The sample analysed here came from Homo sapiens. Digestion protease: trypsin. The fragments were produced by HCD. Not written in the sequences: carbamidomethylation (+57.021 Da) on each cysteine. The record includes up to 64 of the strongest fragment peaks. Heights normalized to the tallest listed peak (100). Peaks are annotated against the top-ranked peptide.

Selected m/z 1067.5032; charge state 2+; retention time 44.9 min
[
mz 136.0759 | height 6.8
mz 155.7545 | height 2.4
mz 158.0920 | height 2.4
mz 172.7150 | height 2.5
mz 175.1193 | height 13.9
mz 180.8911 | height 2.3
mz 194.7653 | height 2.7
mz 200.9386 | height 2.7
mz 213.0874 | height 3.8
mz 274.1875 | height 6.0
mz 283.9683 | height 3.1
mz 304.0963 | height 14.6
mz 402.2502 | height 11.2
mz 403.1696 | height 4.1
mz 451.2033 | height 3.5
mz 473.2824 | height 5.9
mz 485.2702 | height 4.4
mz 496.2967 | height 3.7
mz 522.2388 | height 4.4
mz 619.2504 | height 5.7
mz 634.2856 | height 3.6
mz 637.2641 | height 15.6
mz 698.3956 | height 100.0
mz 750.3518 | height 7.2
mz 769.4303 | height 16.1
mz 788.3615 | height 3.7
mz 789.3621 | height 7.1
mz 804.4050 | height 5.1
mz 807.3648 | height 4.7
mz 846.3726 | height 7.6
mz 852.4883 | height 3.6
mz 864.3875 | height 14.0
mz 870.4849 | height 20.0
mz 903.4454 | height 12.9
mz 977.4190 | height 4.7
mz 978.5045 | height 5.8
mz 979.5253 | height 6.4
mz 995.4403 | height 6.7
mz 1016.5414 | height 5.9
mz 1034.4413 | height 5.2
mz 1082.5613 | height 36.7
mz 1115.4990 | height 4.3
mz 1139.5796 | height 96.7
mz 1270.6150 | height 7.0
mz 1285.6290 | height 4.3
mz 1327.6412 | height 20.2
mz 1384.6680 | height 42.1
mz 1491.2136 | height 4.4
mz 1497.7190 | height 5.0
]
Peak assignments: 136.0759 (immonium Y), 158.0920 (y1-NH3), 175.1193 (y1), 213.0874 (int(PD)), 274.1875 (y2), 304.0963 (b3), 402.2502 (y3), 403.1696 (b4), 451.2033 (int(GMVY)), 473.2824 (y4), 619.2504 (b6-H2O), 637.2641 (b6), 698.3956 (y6), 750.3518 (b7), 769.4303 (y7), 789.3621 (b8-H2O), 807.3648 (b8), 846.3726 (b9-H2O), 864.3875 (b9), 870.4849 (y8), 977.4190 (b10-H2O), 995.4403 (b10), 1034.4413 (b11-H2O), 1082.5613 (y10), 1139.5796 (y11), 1270.6150 (y12), 1327.6412 (y13), 1384.6680 (y14)
Sequence: DGMVYALGGMGPDTAPQAQVR [almost certain]
Elemental formula: C90H144N26O30S2
Theoretical neutral mass: 2132.9983 Da
Error: -3.0 ppm
Backbone bonds with an ion: 15 of 20
Measured neutral mass: 2132.992 Da
Order not shown by the fragments: D1-M3, Y5-A6, P12-D13, P16-Q17